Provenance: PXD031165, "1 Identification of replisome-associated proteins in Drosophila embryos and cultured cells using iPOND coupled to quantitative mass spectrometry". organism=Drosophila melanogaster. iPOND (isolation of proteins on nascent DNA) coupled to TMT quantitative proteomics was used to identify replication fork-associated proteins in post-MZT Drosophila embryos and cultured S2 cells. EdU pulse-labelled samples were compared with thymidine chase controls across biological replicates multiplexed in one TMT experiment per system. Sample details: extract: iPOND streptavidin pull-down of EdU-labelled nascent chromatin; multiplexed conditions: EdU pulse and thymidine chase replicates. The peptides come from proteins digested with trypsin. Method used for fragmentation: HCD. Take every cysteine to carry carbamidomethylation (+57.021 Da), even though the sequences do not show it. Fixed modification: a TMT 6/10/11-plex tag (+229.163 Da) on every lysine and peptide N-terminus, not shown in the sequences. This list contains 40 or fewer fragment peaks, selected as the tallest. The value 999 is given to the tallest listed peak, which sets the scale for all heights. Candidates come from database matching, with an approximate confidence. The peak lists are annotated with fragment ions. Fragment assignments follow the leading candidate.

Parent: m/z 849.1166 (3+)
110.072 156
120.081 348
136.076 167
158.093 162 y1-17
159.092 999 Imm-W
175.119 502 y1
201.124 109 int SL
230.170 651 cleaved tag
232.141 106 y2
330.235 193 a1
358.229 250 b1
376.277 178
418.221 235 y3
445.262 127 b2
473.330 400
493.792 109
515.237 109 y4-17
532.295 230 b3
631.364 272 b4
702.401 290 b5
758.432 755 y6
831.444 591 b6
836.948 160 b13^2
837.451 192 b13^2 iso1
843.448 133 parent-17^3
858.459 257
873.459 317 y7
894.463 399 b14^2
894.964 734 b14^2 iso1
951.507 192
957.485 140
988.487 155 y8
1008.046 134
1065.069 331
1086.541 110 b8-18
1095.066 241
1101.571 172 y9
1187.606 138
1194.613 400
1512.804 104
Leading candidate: QSSVAEWSLARLDDLLNWGR, probability 0.99
Mods: only the fixed ones
Calculated mass: 2544.3288 Da
Mass error: -0.3 ppm
Share of listed intensity explained: 71%
Cleavages seen: 13 of 19
Protein's organism: Drosophila melanogaster
Observed mass: 2544.328 Da
Order taken from the database: W7-R11, L15-N17